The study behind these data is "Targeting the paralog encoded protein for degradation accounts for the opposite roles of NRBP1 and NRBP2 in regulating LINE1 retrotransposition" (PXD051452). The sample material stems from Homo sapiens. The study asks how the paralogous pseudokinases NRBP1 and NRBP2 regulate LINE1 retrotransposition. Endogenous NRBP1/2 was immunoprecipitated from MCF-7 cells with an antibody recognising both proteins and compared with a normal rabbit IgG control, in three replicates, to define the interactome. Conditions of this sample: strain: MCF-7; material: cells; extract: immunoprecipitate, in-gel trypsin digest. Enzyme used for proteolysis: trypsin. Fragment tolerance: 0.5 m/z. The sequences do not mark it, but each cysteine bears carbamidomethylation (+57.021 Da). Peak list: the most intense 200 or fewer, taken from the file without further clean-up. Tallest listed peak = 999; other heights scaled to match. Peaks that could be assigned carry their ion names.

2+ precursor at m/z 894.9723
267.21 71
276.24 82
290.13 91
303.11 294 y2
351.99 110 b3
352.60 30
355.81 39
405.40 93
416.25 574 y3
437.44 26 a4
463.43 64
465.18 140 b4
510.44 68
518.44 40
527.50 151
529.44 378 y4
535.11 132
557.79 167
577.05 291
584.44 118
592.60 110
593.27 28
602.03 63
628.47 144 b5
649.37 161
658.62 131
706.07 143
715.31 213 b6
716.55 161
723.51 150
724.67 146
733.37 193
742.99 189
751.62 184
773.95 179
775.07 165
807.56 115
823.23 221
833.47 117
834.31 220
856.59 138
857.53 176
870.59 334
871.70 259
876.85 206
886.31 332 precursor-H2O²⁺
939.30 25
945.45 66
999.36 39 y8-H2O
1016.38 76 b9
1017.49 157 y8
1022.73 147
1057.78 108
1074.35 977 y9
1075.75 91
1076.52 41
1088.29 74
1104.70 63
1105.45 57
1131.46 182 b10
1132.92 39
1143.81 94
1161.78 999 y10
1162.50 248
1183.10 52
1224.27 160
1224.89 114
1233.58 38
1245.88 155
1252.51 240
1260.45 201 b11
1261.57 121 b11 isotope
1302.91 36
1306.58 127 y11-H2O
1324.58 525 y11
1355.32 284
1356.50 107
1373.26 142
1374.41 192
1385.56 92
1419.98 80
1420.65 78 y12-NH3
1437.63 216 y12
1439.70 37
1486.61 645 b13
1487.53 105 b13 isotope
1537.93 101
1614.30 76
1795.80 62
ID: [Delta:H(2)C(2)]-LLVLYSGEDDELLQR (probable)
Mods: an acetaldehyde adduct on the N-terminus
Error: -0.3 ppm
Bond coverage: 10 of 14
Protein match: Protein unc-45 homolog A (UNC45A, Q9H3U1)
Protein positions: 822-836
Precursor neutral mass: 1787.930 Da
Order not fixed by the main ion series: L1-V3, E8-D9, Q14-R15